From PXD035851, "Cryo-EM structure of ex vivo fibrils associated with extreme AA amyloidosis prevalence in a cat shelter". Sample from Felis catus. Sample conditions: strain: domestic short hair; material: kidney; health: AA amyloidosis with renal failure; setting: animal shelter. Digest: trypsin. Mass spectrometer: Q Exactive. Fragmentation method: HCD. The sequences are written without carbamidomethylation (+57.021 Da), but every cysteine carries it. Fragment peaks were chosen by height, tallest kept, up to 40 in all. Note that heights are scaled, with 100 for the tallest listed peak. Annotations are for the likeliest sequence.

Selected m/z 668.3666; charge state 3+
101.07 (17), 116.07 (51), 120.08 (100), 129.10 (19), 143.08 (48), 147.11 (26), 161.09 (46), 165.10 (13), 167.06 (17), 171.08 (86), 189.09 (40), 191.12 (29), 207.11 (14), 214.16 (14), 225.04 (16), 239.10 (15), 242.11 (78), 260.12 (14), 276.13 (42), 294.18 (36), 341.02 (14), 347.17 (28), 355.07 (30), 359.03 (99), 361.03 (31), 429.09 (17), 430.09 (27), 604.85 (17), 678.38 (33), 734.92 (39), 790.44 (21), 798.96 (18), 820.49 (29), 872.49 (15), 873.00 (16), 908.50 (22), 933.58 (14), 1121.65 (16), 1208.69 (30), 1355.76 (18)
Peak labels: immonium Q = 101.07, immonium F = 120.08, y1-H2O = 129.10, y1 = 147.11, a2 = 161.09, b2-H2O = 171.08, b2 = 189.09, b3-H2O = 242.11, b3 = 260.12, internal-FQ = 276.13, y2 = 294.18, internal-AFQ = 347.17, y11^2+ = 604.85, y12^2+ = 678.38, y13^2+ = 734.92, y14-NH3^2+ = 790.44, y14^2+ = 798.96, y7 = 820.49, y15^2+ = 872.49, y8 = 933.58, y10 = 1121.65, y11 = 1208.69, y12 = 1355.76
Candidate peptides: {"STAFQLFSSTLGKDLLFK": "99%"}
Mods: none | Calculated mass: 2002.0775 Da | Error: +0.2 ppm | Protein match: Serotransferrin (TF, A0ABI7XZV6) | Protein's organism: Felis catus | Measured neutral mass: 2002.078 Da